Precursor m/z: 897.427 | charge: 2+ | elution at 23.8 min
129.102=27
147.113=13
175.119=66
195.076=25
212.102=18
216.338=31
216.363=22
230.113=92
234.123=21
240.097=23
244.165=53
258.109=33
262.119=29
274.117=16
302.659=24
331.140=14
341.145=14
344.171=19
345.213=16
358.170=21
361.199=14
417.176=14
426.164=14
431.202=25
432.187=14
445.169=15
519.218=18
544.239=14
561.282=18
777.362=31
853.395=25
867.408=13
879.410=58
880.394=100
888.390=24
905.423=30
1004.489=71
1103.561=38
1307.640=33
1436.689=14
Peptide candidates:
  TQQEGFVVQSEDTTPK - 0.99
Formula: C76H120N20O30 | Monoisotopic mass: 1792.8479 Da | Cleavages seen: 12 of 15 | Species: Echinococcus multilocularis | Precursor neutral mass: 1792.839 Da
Peak labels:
| m/z | ion |
|---|---|
| 129.102 | y1-H2O |
| 147.113 | y1 |
| 212.102 | b2-H2O |
| 230.113 | b2 |
| 240.097 | int QE-H2O |
| 244.165 | y2 |
| 258.109 | int QE |
| 341.145 | b3-NH3 |
| 345.213 | y3 |
| 358.170 | b3 |
| 544.239 | b5 |
| 561.282 | y5 |
| 777.362 | y7 |
| 888.390 | y8-NH3 |
| 905.423 | y8 |
| 1004.489 | y9 |
| 1103.561 | y10 |
| 1307.640 | y12 |
| 1436.689 | y13 |

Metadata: Species of origin: Echinococcus multilocularis. The study characterises the proteome of in vitro grown Echinococcus multilocularis metacestodes, comparing vesicle tissue, vesicle fluid and conditioned culture medium, plus vesicle fluid from infected mice, and uses targeted proteomics to follow uptake of HA-tagged antigen B subunits. The sample: material: metacestode vesicle tissue; method: nanoLC C18, Q Exactive, data-dependent label-free. Proteins were proteolysed with trypsin. Tandem mass spectra were obtained by HCD.